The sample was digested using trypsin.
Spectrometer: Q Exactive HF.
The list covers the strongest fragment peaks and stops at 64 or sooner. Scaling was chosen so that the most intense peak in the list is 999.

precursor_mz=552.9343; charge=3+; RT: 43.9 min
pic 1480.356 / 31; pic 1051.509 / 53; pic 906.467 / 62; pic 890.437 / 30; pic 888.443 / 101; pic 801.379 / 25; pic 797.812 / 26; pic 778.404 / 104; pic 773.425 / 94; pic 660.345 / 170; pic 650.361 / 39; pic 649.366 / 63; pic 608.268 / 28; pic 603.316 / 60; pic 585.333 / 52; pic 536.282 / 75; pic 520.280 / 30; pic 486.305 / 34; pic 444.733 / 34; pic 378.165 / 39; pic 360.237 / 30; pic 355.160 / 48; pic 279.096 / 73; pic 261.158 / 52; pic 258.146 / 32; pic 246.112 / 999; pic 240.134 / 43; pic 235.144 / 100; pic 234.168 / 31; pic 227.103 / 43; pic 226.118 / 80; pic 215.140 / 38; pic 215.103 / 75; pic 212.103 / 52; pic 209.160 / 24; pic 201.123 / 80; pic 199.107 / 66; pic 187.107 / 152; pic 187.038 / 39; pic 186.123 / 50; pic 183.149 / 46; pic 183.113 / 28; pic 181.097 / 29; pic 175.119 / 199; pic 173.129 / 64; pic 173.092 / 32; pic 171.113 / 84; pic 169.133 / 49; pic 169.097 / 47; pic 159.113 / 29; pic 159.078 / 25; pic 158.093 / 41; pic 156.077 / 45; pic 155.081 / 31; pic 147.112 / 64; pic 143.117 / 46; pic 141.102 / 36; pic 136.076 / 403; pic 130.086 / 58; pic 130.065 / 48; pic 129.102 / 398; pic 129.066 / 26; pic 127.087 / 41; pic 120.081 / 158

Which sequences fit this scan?
VYDVEYDLGGGEGKR - 0.99

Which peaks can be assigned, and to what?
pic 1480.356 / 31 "?"; pic 1051.509 / 53 "y10"; pic 906.467 / 62 "?"; pic 890.437 / 30 "?"; pic 888.443 / 101 "y9"; pic 801.379 / 25 "?"; pic 797.812 / 26 "?"; pic 778.404 / 104 "?"; pic 773.425 / 94 "y8"; pic 660.345 / 170 "y7"; pic 650.361 / 39 "?"; pic 649.366 / 63 "?"; pic 608.268 / 28 "?"; pic 603.316 / 60 "y6"; pic 585.333 / 52 "?"; pic 536.282 / 75 "?"; pic 520.280 / 30 "?"; pic 486.305 / 34 "?"; pic 444.733 / 34 "y9^2"; pic 378.165 / 39 "b3"; pic 360.237 / 30 "y3"; pic 355.160 / 48 "?"; pic 279.096 / 73 "?"; pic 261.158 / 52 "?"; pic 258.146 / 32 "?"; pic 246.112 / 999 "?"; pic 240.134 / 43 "?"; pic 235.144 / 100 "a2"; pic 234.168 / 31 "?"; pic 227.103 / 43 "?"; pic 226.118 / 80 "?"; pic 215.140 / 38 "?"; pic 215.103 / 75 "?"; pic 212.103 / 52 "?"; pic 209.160 / 24 "?"; pic 201.123 / 80 "?"; pic 199.107 / 66 "?"; pic 187.107 / 152 "?"; pic 187.038 / 39 "?"; pic 186.123 / 50 "?"; pic 183.149 / 46 "?"; pic 183.113 / 28 "?"; pic 181.097 / 29 "?"; pic 175.119 / 199 "y1"; pic 173.129 / 64 "?"; pic 173.092 / 32 "?"; pic 171.113 / 84 "?"; pic 169.133 / 49 "?"; pic 169.097 / 47 "?"; pic 159.113 / 29 "?"; pic 159.078 / 25 "?"; pic 158.093 / 41 "y1-NH3"; pic 156.077 / 45 "?"; pic 155.081 / 31 "?"; pic 147.112 / 64 "?"; pic 143.117 / 46 "?"; pic 141.102 / 36 "?"; pic 136.076 / 403 "Y immonium"; pic 130.086 / 58 "?"; pic 130.065 / 48 "?"; pic 129.102 / 398 "?"; pic 129.066 / 26 "?"; pic 127.087 / 41 "?"; pic 120.081 / 158 "?"

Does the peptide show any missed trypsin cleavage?
Yes, 1: after K14.